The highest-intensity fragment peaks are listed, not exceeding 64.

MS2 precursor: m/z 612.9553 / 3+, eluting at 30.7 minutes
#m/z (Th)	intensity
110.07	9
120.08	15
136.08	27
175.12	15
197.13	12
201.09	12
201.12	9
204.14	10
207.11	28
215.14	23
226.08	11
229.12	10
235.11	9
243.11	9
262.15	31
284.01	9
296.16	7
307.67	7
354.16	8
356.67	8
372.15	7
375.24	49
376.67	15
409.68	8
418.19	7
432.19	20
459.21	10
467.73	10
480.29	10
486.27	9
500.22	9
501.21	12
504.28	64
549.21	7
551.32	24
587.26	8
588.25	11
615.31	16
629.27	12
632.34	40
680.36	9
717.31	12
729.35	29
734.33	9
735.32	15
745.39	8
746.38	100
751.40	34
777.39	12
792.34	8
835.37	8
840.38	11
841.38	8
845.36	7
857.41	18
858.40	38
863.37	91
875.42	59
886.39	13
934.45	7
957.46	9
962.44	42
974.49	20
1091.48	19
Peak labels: 175.12 (y1); 262.15 (y2); 375.24 (y3); 504.28 (y4); 632.34 (y5); 746.38 (y6); 875.42 (y7); 974.49 (y8); 235.11 (b2); 501.21 (b4); 588.25 (b5); 735.32 (b6); 863.37 (b7); 432.19 (b7++); 962.44 (b8); 1091.48 (b9); 486.27 (y4-H2O); 615.31 (y5-NH3); 307.67 (y5-H2O++); 729.35 (y6-NH3); 857.41 (y7-H2O); 858.40 (y7-NH3); 957.46 (y8-NH3); 717.31 (b6-H2O); 845.36 (b7-H2O); 207.11 (a2); 835.37 (a7); 934.45 (a8); 201.12 (LS internal); 229.12 (VE internal); 243.11 (NQ internal); 372.15 (ENQ internal); 500.22 (HSFQ internal); 110.07 (Imm-H); 120.08 (Imm-F); 136.08 (Imm-Y)
Peptide: AYQ(+0.98)HSFQVENQELSR - leaning, 70%; AYQHSFQ(+0.98)VENQELSR - doubtful, 25%
These differ only in where the modification sits.
From protein: G-protein coupled receptor family C group 5 member D (GPRC5D, Q9NZD1) | Residues: 284-298 | Organism: Homo sapiens | Observed mass: 1835.844 Da

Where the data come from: Derived from Homo sapiens. The experiment used HCD for fragmentation.